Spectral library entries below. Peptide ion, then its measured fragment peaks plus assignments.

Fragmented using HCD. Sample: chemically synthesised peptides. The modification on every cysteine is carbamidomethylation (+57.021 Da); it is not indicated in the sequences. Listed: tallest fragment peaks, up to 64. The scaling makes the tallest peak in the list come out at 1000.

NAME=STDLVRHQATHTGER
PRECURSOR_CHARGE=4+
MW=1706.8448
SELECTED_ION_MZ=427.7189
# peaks
110.071 | 114 imm H
116.071 | 209
129.102 | 423
130.086 | 66
136.075 | 53
143.082 | 190
147.112 | 96
161.092 | 229 a(2)
171.076 | 66 b(2)-18
175.119 | 91 y(1)
189.088 | 135 b(2)
201.123 | 115
233.127 | 48
240.133 | 49
300.149 | 70 y(5)^2
361.182 | 116 y(3)
375.206 | 91
392.524 | 49
398.204 | 65 y(10)^3
406.874 | 62
410.726 | 48
418.712 | 81
418.964 | 74
419.207 | 75
421.194 | 108
421.534 | 68
421.870 | 74
422.211 | 121
423.221 | 110 prec-18^4
423.466 | 73 prec-17^4
431.226 | 218 y(11)^3
441.710 | 63 y(8)-17^2
452.241 | 51
462.230 | 252 y(4)
462.916 | 63
463.252 | 133
468.921 | 305 y(12)^3
494.240 | 57
495.586 | 74
501.260 | 287
502.256 | 55
505.575 | 56
507.262 | 1000 y(13)^3
508.258 | 66
513.266 | 78
526.245 | 144
534.944 | 116
538.269 | 77
540.947 | 245 y(14)^3
544.275 | 111
553.269 | 70
569.291 | 54
584.763 | 54
590.766 | 49
591.775 | 55
599.290 | 130 y(5)
621.347 | 57
629.335 | 53
646.340 | 115 y(11)^2
646.833 | 64
700.338 | 65 y(6)
702.877 | 54 y(12)^2
758.346 | 54
771.382 | 59 y(7)
ID confidence: 99%

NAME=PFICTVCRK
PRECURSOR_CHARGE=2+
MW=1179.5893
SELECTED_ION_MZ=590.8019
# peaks
120.081 | 61 imm F
129.102 | 75 y(1)-18
130.086 | 12 y(1)-17
133.043 | 22 imm C(cam)
147.113 | 35 y(1)
175.119 | 20
217.133 | 895 a(2)
233.165 | 95 internal FI-28
245.128 | 1000 b(2)
250.085 | 14
261.159 | 29 internal FI
274.122 | 25 internal IC
275.080 | 16
303.212 | 40 y(2)
330.217 | 14 a(3)
358.212 | 138 b(3)
364.129 | 13
404.199 | 12
405.156 | 25
412.199 | 148 y(6)^2
421.191 | 18 internal FIC
427.233 | 19
434.216 | 15
446.220 | 23 y(3)-17
463.245 | 89 y(3)
468.741 | 214 y(7)^2
490.248 | 28 a(4)
517.746 | 30 b(8)^2
518.243 | 56 b(4)
526.754 | 83
533.767 | 12 y(8)-17^2
535.265 | 46
536.284 | 22
536.794 | 14
542.275 | 262 y(8)^2
545.297 | 36
547.270 | 12
562.313 | 118 y(4)
568.794 | 14
573.274 | 20
581.797 | 42 prec-18^2
582.294 | 51 prec-17^2
601.278 | 14 b(5)-18
645.348 | 15 y(5)-18
646.334 | 23 y(5)-17
663.361 | 339 y(5)
677.285 | 27
695.295 | 154
714.371 | 19
732.374 | 34
790.373 | 24
805.377 | 33 y(6)-18
806.370 | 64 y(6)-17
808.379 | 150
823.391 | 982 y(6)
845.467 | 35
918.461 | 18 y(7)-18
919.456 | 69 y(7)-17
936.475 | 847 y(7)
955.451 | 67
992.539 | 16
1052.506 | 31
1066.528 | 20
1083.544 | 332 y(8)
ID confidence: 99%

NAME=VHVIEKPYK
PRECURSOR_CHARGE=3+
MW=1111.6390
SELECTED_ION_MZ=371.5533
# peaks
102.055 | 41 imm E
110.071 | 366 imm H
112.075 | 36
112.086 | 36
120.081 | 139
129.102 | 1000 y(1)-18
130.087 | 156 y(1)-17
136.076 | 152 imm Y
138.066 | 32
147.113 | 266 y(1)
164.118 | 34
166.061 | 160
173.129 | 27
175.119 | 142
185.165 | 98 internal VI-28
195.112 | 27
197.129 | 28
201.099 | 26
204.117 | 78 y(3)^2
207.112 | 25
209.140 | 301 a(2)
213.160 | 46 internal VI
215.139 | 45
220.108 | 130
226.155 | 36 internal KP
233.128 | 235 internal PY-28
237.134 | 566 b(2)
240.134 | 124 internal EK-18
244.165 | 42
251.151 | 27
258.143 | 28 internal EK
260.196 | 29
261.123 | 133 internal PY
279.134 | 36
290.162 | 27
292.165 | 42 y(2)-18
300.113 | 119
310.175 | 217 y(2)
332.209 | 64
332.858 | 26
336.202 | 316 b(3)
338.532 | 99 y(8)^3
343.156 | 31
349.861 | 51
350.217 | 58 internal HVI
352.542 | 46
352.710 | 31
353.217 | 28
389.221 | 38 y(3)-18
407.229 | 446 y(3)
420.237 | 25
434.742 | 24
449.284 | 34 b(4)
479.261 | 60 internal HVIE
482.279 | 32
500.250 | 25
507.297 | 68 y(8)^2
535.327 | 79 y(4)
571.324 | 36
664.365 | 80 y(5)
725.377 | 25
777.451 | 90 y(6)
876.533 | 27
877.521 | 25
ID confidence: 99%